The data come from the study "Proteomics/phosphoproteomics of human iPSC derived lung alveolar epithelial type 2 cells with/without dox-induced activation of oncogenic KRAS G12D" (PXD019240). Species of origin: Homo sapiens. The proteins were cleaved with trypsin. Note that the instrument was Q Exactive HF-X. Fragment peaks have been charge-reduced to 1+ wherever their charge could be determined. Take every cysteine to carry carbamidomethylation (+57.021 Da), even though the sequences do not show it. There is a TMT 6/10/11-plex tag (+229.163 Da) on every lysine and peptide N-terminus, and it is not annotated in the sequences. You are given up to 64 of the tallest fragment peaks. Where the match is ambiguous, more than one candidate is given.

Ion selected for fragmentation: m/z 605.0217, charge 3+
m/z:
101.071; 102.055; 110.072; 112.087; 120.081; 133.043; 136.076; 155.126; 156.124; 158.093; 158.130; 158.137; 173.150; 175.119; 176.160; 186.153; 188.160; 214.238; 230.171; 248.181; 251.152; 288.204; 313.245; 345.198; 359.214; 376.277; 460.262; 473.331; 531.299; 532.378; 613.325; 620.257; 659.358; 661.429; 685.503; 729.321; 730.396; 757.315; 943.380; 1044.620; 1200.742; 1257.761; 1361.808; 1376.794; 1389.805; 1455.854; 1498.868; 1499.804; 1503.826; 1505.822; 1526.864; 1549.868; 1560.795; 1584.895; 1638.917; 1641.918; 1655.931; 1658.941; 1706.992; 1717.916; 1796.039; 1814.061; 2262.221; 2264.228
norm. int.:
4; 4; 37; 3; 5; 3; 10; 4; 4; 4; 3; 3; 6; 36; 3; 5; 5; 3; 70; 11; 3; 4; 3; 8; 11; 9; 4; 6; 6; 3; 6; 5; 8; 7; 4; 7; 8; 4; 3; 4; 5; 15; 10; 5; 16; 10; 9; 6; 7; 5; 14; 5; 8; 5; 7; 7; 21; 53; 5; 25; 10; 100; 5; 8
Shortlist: {"ETAQAIKGMHIR": "very high, 99%"}
Modified residues: only the fixed ones | Chemical formula: C73[13C]8H139N21[15N]2O21S | Theoretical neutral mass: 1812.0446 Da | Precursor mass error: -0.7 ppm | Backbone bonds with an ion: 9 of 11 | Source protein: Large ribosomal subunit protein uL22 (RPL17, P18621) | Residues: 31-42 | Residues the ladder does not order: I6-K7, M9-H10
Fragment ions:
m/z 101.071: imm. Q
m/z 102.055: imm. E
m/z 110.072: imm. H
m/z 112.087: imm. R-NH3
m/z 158.093: y(1)-NH3
m/z 175.119: y(1)
m/z 230.171: cleaved tag
m/z 288.204: y(2)
m/z 359.214: b(1)
m/z 460.262: b(2)
m/z 531.299: b(3)
m/z 613.325: y(5)
m/z 659.358: b(4)
m/z 730.396: b(5)
m/z 1200.742: b(7)
m/z 1257.761: b(8)